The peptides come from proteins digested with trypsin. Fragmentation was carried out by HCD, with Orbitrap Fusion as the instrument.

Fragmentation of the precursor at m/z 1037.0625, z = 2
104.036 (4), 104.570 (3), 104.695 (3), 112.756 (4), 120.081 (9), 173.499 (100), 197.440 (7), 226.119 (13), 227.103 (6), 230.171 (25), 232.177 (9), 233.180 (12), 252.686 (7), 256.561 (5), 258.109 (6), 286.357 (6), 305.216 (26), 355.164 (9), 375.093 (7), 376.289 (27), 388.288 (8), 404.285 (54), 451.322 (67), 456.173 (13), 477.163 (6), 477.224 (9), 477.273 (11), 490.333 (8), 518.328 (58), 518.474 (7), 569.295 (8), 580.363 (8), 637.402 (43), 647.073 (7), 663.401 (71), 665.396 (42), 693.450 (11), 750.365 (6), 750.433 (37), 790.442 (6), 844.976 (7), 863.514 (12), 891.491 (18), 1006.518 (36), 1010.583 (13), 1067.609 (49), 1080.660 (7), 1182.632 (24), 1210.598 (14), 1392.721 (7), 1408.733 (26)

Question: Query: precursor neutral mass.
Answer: 2072.110 Da; that is (m/z − 1.00728) times 2.

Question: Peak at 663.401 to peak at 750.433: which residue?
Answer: The spacing comes out at 87.032. That corresponds to serine (S), residue mass 87.032.

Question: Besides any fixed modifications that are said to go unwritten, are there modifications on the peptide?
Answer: Yes. Reportable: a TMTpro tag on the N-terminus, deamidation on N6 and a TMTpro tag on K13.

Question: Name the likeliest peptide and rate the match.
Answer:
- [TMTpro]-VNFPEN[Deamidated]GFLSPDK[TMTpro], probability 99%

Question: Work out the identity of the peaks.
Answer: 663.401 is y3 | 451.322 is y1 | 518.328 is b2 | 404.285 is b1 | 1067.609 is y7 | 637.402 is a3 | 665.396 is b3 | 750.433 is y4 | 1006.518 is b6 | 376.289 is a1 | 1408.733 is y10 | 305.216 is tag ion | 1182.632 is y8 | 891.491 is b5 | 1210.598 is b8 | 1010.583 is y6 | 863.514 is y5 | 120.081 is imm F | 490.333 is a2 | 1392.721 is b10-H2O | 227.103 is int PE

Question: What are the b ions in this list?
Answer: b1, b2, b3, b5, b6 and b8.

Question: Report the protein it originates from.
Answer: DnaJ homolog subfamily A member 1 (Dnaja1, P63037), residues 326 to 338.

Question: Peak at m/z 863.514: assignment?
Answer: The peak at m/z 863.514 is assigned to y5, which represents the last 5 residues (LSPDK), charge 1+.

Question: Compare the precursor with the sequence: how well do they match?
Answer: The theoretical m/z is 1037.0611, which gives an error of +1.4 ppm.